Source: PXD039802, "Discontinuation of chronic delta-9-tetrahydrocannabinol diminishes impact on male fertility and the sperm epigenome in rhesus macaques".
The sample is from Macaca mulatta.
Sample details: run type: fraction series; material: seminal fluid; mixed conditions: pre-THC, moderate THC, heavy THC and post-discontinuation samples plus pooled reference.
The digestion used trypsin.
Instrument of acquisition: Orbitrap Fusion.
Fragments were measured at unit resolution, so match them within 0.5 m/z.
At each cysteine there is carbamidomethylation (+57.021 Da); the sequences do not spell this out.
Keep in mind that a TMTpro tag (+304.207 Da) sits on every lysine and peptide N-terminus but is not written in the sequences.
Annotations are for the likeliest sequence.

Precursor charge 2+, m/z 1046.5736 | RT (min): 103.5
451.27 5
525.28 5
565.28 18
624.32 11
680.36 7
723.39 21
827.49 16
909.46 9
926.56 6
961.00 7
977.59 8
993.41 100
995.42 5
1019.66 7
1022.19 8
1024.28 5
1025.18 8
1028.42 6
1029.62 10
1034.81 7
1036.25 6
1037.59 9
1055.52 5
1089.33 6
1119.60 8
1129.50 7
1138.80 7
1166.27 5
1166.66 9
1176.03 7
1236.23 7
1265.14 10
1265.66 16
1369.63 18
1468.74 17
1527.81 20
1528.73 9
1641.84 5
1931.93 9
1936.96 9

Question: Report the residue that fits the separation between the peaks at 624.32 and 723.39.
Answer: Between the peaks lies a gap of 99.07, matching valine (V), for which the residue mass is 99.07.

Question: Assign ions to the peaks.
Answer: 451.27 is y1 +K; 565.28 is y2 +N; 680.36 is y3 +D; 827.49 is y4 +F; 926.56 is y5 +V; 1055.52 is y6 +E; 1369.63 is y8 +WQ; 1468.74 is y9 +V; 525.28 is b2 +GY; 624.32 is b3 +V; 723.39 is b4 +V; 909.46 is b5 +W; 1166.66 is b7 +QE; 1265.66 is b8 +V; 1527.81 is b10 +FD; 1641.84 is b11 +N; 1019.66 is b6-H2O; 1528.73 is b10 13C

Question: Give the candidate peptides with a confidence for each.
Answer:
  GYVVWQEVFDNK: very high